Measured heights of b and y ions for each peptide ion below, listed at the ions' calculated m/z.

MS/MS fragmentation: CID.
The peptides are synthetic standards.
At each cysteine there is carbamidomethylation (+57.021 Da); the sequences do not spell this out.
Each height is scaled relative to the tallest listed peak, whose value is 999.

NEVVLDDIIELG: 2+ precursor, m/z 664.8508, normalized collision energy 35
1140.578 : 999 [b10]
555.314 : 290 [b5]
898.452 : 226 [b8]
1011.536 : 226 [b9]
442.230 : 193 [b4]
774.388 : 193 [y7]
343.161 : 161 [b3]
887.472 : 161 [y8]
318.166 : 129 [y3]
544.334 : 129 [y5]
431.250 : 97 [y4]
785.368 : 97 [b7]
244.093 : 64 [b2]
986.540 : 64 [y9]
670.341 : 32 [b6]
1085.609 : 32 [y10]

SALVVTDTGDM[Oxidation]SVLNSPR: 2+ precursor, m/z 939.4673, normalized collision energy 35
586.331 : 999 [y5]
1292.604 : 714 [b13]
1192.563 : 581 [y11]
1408.637 : 540 [y13]
1307.590 : 489 [y12]
1519.731 : 479 [b15]
1091.515 : 428 [y10]
1405.688 : 398 [b14]
473.247 : 326 [y4]
1606.774 : 326 [y15]
686.372 : 316 [b7]
359.204 : 296 [y3]
895.951 : 275 [y17++]
1507.706 : 235 [y14]
772.431 : 224 [y7]
787.420 : 204 [b8]
1034.494 : 194 [y9]
470.297 : 184 [b5]
754.357 : 184 [y14++]
1193.535 : 184 [b12]
1106.503 : 173 [b11]
919.467 : 163 [y8]
803.891 : 143 [y15++]
685.399 : 133 [y6]
704.822 : 133 [y13++]
844.441 : 102 [b9]
571.345 : 92 [b6]
272.172 : 71 [y2]
371.229 : 71 [b4]
860.433 : 51 [y16++]
1703.816 : 51 [b17]
959.468 : 41 [b10]
517.750 : 31 [y9++]
596.785 : 31 [y11++]
546.261 : 10 [y10++]
654.298 : 10 [y12++]

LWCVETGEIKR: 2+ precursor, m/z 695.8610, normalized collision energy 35
546.279 : 999 [y9++]
1091.551 : 889 [y9]
832.452 : 849 [y7]
931.521 : 689 [y8]
639.319 : 509 [y10++]
703.410 : 430 [y6]
460.201 : 360 [b3]
602.362 : 340 [y5]
300.171 : 320 [b2]
688.312 : 260 [b5]
416.298 : 150 [y3]
545.341 : 90 [y4]
1088.508 : 70 [b9]
559.270 : 60 [b4]
975.424 : 60 [b8]
303.214 : 50 [y2]
789.360 : 50 [b6]
608.805 : 20 [b10++]
846.381 : 20 [b7]
1216.603 : 20 [b10]
466.264 : 10 [y8++]

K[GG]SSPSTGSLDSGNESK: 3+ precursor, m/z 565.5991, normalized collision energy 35
736.311 : 999 [y7]
547.752 : 759 [y11++]
480.243 : 629 [b9++]
537.757 : 470 [b10++]
621.284 : 320 [y6]
534.252 : 270 [y5]
425.201 : 200 [y8++]
731.326 : 200 [b14++]
423.701 : 190 [b8++]
497.228 : 170 [y10++]
581.273 : 150 [b11++]
702.342 : 140 [b6]
846.395 : 110 [b8]
849.395 : 110 [y8]
234.145 : 80 [y2]
417.209 : 70 [b3]
468.717 : 70 [y9++]
774.842 : 70 [b15++]
477.230 : 60 [y4]
330.177 : 50 [b2]
601.294 : 50 [b5]
666.805 : 50 [b13++]
759.363 : 50 [b7]
351.674 : 40 [b6++]
380.185 : 40 [b7++]
639.794 : 40 [y13++]
936.427 : 40 [y9]
993.448 : 40 [y10]
363.187 : 30 [y3]
609.784 : 30 [b12++]
683.310 : 30 [y14++]
368.659 : 20 [y7++]
591.268 : 20 [y12++]
726.826 : 20 [y15++]
959.479 : 20 [b9]
514.262 : 10 [b4]

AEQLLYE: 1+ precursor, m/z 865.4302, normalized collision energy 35
718.377 : 999 [b6]
555.314 : 669 [b5]
442.230 : 130 [b4]
537.292 : 90 [y4]
329.146 : 60 [b3]
665.350 : 30 [y5]
311.124 : 20 [y2]
794.393 : 20 [y6]

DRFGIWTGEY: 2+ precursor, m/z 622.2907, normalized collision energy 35
589.309 : 999 [b5]
531.754 : 989 [b9++]
1062.500 : 749 [b9]
655.272 : 619 [y5]
775.389 : 519 [b6]
876.436 : 430 [b7]
469.193 : 340 [y4]
182.081 : 150 [y1]
933.458 : 140 [b8]
972.446 : 140 [y8]
368.145 : 130 [y3]
272.135 : 80 [b2]
311.124 : 50 [y2]
419.204 : 50 [b3]
467.233 : 50 [b8++]
476.225 : 50 [b4]
295.158 : 40 [b5++]
438.722 : 40 [b7++]
564.777 : 30 [y9++]
768.356 : 30 [y6]
825.378 : 30 [y7]